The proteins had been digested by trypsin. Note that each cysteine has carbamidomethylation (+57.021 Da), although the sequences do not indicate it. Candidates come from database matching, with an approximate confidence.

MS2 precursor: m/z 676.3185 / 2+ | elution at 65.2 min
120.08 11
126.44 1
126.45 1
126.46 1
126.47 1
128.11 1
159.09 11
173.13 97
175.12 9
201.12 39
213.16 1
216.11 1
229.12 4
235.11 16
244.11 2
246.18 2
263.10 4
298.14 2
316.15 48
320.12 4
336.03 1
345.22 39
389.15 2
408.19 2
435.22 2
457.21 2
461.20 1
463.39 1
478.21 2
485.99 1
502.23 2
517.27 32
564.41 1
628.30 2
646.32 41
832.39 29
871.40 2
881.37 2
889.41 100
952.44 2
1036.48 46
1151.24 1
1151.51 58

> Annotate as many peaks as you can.
F immonium (120.08), W immonium (159.09), a2 (173.13), y1 (175.12), b2 (201.12), int(GW-CO) (216.11), int(LD) (229.12), int(DF-CO) (235.11), int(GW) (244.11), int(DF) (263.10), b3-H2O (298.14), b3 (316.15), int(DFG) (320.12), y3 (345.22), y7-NH3++ (408.19), b5-H2O (502.23), y5 (517.27), y6-H2O (628.30), y6 (646.32), y7 (832.39), y8-H2O (871.40), y8 (889.41), y9 (1036.48), y10 (1151.51)

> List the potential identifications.
SLDFGWEGDGLR
Conf.: 99%

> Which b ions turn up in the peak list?
b2 and b3.